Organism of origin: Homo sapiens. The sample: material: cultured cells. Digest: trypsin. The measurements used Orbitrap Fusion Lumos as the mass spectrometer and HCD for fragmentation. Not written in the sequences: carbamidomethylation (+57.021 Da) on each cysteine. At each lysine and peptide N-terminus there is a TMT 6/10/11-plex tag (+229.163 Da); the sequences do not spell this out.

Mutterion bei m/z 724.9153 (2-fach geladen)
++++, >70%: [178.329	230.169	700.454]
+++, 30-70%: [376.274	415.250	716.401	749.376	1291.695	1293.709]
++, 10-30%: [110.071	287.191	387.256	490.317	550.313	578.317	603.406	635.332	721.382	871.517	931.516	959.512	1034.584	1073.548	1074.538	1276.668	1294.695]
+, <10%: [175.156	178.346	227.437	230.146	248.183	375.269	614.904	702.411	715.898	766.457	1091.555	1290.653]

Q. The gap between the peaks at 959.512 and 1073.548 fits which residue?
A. The gap amounts to 114.036; the matching residue is asparagine (N) at residue mass 114.043.

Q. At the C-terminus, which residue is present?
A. Lysine (K).

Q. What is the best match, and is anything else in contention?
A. GQYGNPLNK (very strong)

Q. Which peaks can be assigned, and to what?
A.
376.274  y1+
490.317  y2+
603.406  y3+
700.454  y4+
871.517  y6+
1034.584  y7+
287.191  b1+
415.250  b2+
578.317  b3+
635.332  b4+
749.376  b5+
959.512  b7+
1073.548  b8+
387.256  a2+
550.313  a3+
721.382  a5+
931.516  a7+
716.401  precursor-NH3++
230.169  intact tag

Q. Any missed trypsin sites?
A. None present.